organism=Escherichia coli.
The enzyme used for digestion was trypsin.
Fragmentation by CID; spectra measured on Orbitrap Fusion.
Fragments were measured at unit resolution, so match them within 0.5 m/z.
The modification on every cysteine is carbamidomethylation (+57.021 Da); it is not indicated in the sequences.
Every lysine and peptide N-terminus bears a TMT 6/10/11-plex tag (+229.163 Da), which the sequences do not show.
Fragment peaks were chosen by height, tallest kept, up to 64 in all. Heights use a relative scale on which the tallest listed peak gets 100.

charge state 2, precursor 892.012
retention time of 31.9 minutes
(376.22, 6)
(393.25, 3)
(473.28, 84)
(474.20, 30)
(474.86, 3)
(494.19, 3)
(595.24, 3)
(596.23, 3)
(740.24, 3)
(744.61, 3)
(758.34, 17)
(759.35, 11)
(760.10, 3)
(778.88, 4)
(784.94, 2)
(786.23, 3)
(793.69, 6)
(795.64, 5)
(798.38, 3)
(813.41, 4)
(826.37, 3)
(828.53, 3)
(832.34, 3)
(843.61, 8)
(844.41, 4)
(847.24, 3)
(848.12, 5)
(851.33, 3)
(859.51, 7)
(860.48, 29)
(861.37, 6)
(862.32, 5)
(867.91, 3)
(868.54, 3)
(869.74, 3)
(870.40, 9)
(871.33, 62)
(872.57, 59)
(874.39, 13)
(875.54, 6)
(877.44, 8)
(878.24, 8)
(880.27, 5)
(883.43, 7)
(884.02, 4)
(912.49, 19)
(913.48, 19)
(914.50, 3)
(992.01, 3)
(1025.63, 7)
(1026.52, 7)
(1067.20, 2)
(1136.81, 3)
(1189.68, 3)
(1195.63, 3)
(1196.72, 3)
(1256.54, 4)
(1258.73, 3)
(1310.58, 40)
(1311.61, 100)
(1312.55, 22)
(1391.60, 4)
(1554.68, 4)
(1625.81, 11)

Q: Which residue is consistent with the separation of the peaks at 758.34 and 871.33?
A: The gap is 112.99, which matches leucine or isoleucine (L/I), residue mass 113.08.

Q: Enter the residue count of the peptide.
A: The peptide is 11 residues long.

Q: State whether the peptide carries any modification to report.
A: Negative.

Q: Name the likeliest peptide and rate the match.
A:
1. YTTYIPVQDPK (high, 99%)

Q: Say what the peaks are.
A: y1 = 376.22; y2 = 473.28; y6 = 912.49; y7 = 1025.63; b1 = 393.25; b2 = 494.19; b3 = 595.24; b4 = 758.34; b5 = 871.33; b8 = 1195.63; b9 = 1310.58; y5-NH3 = 798.38; b4-H2O = 740.24; y2 isotope = 474.20

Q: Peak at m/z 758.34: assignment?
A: m/z 758.34 is due to b4, that is, the first 4 residues (YTTY), charge 1+.

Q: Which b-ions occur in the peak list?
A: b1, b2, b3, b4, b5, b8 and b9.

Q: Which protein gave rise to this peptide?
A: ATP-dependent zinc metalloprotease FtsH (ftsH, Q8X9L0), residues 66 to 76.